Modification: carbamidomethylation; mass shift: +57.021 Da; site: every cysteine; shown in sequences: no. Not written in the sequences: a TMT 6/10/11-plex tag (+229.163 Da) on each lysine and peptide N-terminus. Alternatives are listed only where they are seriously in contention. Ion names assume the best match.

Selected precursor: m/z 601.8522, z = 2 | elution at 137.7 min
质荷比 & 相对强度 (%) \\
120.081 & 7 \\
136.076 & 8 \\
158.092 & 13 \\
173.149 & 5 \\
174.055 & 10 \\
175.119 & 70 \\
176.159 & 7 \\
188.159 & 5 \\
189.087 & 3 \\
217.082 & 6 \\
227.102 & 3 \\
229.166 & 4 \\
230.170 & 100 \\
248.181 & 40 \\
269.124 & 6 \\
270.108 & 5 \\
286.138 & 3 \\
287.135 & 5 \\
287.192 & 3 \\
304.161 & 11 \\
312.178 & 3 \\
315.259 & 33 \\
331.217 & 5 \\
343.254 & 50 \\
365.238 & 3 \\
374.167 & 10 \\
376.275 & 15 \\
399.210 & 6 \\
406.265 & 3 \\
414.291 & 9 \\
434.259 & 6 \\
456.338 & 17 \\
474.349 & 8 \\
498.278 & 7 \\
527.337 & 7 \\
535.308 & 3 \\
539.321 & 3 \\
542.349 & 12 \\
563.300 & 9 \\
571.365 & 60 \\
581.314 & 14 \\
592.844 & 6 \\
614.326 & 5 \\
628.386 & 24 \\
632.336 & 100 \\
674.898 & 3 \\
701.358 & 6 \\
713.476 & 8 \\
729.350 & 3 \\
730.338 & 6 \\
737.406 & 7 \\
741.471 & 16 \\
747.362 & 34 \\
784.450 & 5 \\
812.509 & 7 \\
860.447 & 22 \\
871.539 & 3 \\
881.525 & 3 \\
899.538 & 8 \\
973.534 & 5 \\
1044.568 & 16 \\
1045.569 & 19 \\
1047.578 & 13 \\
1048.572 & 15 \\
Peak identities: y1-NH3 (158.09) | y1 (175.12) | int. SE-CO (189.09) | int. SE (217.08) | tag ion (230.17) | int. LN(+0.98)G (286.14) | y2-NH3 (287.14) | y2 (304.16) | a1 (315.26) | b1 (343.25) | y3-NH3 (374.17) | b2 (456.34) | b3 (571.37) | p-H2O++ (592.84) | y6-H2O (614.33) | b4 (628.39) | y6 (632.34) | a5 (713.48) | y7-H2O (729.35) | y7-NH3 (730.34) | b5 (741.47) | y7 (747.36) | b6 (812.51) | y8 (860.45) | a7 (871.54) | b7-H2O (881.53) | b7 (899.54)
Hits:
#1 ILN(+0.98)GLASER: high
Calculated mass: 1201.6869 Da; Mass error: +2.4 ppm; Organism: Homo sapiens; Observed mass: 1201.690 Da; Residues whose order the peaks leave open: none

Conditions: The biological material was derived from Homo sapiens. The sample: material: lung tissue; clinical group: never-smoker lung adenocarcinoma without EGFR or ALK alteration; extract: tryptic peptides, high-pH reversed-phase fraction, global proteome; fraction: 17. The protein sample was treated with trypsin for digestion. Mass spectrometer Q Exactive, fragmentation HCD.